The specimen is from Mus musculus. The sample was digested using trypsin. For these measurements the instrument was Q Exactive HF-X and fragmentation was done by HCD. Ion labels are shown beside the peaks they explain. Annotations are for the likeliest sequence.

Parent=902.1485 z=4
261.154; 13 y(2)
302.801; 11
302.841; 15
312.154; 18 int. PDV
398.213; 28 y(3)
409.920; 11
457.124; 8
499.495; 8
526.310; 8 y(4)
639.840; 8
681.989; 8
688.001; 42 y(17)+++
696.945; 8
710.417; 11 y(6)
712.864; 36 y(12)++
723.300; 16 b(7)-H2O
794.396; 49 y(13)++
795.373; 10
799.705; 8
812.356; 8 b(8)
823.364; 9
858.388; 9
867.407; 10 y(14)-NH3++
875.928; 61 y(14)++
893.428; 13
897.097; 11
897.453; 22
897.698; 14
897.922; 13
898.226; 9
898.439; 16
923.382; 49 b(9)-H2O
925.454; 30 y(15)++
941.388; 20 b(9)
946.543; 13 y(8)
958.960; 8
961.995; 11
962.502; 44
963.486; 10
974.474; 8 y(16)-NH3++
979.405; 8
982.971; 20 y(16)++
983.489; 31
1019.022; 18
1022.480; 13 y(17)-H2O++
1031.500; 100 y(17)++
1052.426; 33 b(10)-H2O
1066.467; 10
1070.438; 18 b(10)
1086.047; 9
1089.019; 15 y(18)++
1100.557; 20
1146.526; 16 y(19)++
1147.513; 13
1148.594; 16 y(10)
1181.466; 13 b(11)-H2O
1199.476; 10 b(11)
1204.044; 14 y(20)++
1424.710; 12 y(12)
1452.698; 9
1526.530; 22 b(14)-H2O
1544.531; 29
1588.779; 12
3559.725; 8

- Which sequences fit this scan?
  {"ESASQHTAEEEDDDPDVYYFESDHVALKHNK": "99%"}

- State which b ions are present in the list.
  b8, b9, b10 and b11.

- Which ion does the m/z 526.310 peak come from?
  Peak at m/z 526.310, assigned y(4): the last 4 residues (KHNK), charge 1+.

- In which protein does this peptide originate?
  ZZ-type zinc finger-containing protein 3 (Zzz3, Q6KAQ7), residues 478 to 508.